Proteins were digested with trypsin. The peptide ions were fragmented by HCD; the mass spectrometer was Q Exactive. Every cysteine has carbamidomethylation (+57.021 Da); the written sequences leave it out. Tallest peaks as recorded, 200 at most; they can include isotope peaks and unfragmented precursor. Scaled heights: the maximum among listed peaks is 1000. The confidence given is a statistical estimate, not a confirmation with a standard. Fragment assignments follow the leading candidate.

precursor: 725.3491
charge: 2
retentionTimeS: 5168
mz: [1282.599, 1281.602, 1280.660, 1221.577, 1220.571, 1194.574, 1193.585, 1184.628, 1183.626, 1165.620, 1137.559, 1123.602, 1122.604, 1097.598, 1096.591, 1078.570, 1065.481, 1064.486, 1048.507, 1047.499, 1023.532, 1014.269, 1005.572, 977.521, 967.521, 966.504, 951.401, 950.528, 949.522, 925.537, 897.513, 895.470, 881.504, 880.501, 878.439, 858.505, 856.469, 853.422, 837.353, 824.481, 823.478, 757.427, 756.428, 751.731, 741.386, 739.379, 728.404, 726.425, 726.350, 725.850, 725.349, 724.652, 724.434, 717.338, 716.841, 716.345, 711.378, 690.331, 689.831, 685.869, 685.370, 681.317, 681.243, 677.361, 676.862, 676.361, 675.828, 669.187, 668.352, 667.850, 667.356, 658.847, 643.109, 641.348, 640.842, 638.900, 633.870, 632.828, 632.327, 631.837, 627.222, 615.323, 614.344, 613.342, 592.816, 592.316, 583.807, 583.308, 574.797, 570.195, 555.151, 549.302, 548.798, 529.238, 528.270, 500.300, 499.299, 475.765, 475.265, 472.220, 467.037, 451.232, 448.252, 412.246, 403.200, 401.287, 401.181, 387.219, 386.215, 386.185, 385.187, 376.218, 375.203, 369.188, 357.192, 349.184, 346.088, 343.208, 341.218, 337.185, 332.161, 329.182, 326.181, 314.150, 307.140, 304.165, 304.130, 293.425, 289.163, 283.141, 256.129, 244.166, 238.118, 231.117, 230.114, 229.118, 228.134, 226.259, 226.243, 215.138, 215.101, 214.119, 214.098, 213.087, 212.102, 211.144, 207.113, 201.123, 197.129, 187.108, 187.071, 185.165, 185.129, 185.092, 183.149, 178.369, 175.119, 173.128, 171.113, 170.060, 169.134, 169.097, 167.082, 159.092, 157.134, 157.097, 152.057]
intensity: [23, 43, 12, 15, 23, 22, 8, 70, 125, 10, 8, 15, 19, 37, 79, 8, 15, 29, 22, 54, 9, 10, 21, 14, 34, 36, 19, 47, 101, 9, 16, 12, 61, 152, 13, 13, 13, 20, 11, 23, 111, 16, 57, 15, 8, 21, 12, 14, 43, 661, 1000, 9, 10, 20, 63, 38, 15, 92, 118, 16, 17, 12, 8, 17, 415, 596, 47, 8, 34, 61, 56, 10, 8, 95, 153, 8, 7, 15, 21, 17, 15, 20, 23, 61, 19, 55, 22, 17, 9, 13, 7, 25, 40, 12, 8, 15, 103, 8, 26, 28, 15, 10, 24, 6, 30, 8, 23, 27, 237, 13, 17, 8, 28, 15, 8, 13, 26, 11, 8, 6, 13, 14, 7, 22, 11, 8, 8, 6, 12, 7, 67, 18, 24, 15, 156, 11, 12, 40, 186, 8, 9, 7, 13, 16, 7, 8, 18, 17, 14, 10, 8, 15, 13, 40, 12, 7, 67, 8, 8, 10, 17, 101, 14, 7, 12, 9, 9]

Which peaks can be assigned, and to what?
175.12 [y1], 289.16 [y2], 386.22 [y3], 499.30 [y4], 613.34 [y5], 823.48 [y7], 412.25 [y7^2], 880.50 [y8], 1047.50 [y9], 1194.57 [y10], 1281.60 [y11], 689.83 [y12^2], 169.10 [b2], 256.13 [b3], 403.20 [b4], 570.20 [b5], 627.22 [b6], 837.35 [b8], 951.40 [b9], 1064.49 [b10], 369.19 [y3-NH3], 949.52 [y9-H3PO4], 475.27 [y9-H3PO4^2], 1096.59 [y10-H3PO4], 548.80 [y10-H3PO4^2], 1183.63 [y11-H3PO4], 592.32 [y11-H3PO4^2], 640.84 [y12-H3PO4^2], 681.32 [y12-NH3^2], 238.12 [b3-H2O], 385.19 [b4-H2O], 472.22 [b5-H3PO4], 529.24 [b6-H3PO4], 739.38 [b8-H3PO4], 853.42 [b9-H3PO4], 966.50 [b10-H3PO4], 228.13 [a3], 375.20 [a4], 676.36 [p-H3PO4^2], 716.35 [p-H2O^2], 716.84 [p-NH3^2], 725.35 [p^2], 157.10 [internal-PS-CO], 167.08 [internal-PS-H2O], 183.15 [internal-PL-CO], 185.09 [internal-PS], 211.14 [internal-PL], 212.10 [internal-PN], 314.15 [internal-PSF-H2O], 332.16 [internal-PSF], 341.22 [internal-LNL], 387.22 [y3 M+1], 475.77 [y9-H3PO4^2 M+1], 500.30 [y4 M+1], 549.30 [y10-H3PO4^2 M+1], 592.82 [y11-H3PO4^2 M+1], 614.34 [y5 M+1], 641.35 [y12-H3PO4^2 M+1], 676.86 [p-H3PO4^2 M+1], 677.36 [p-H3PO4^2 M+2], 690.33 [y12^2 M+1], 717.34 [p-NH3^2 M+1], 725.85 [p^2 M+1], 726.35 [p^2 M+2], 824.48 [y7 M+1], 881.50 [y8 M+1], 950.53 [y9-H3PO4 M+1], 1048.51 [y9 M+1], 1065.48 [b10 M+1], 1097.60 [y10-H3PO4 M+1], 1184.63 [y11-H3PO4 M+1], 1282.60 [y11 M+1]

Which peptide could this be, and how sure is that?
APSFS[Phospho]GPLNLPNR - very high

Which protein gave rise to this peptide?
Protein kinase superfamily protein (At4g10730, F4JMF4), residues 512 to 524 (shared; other genes: 4).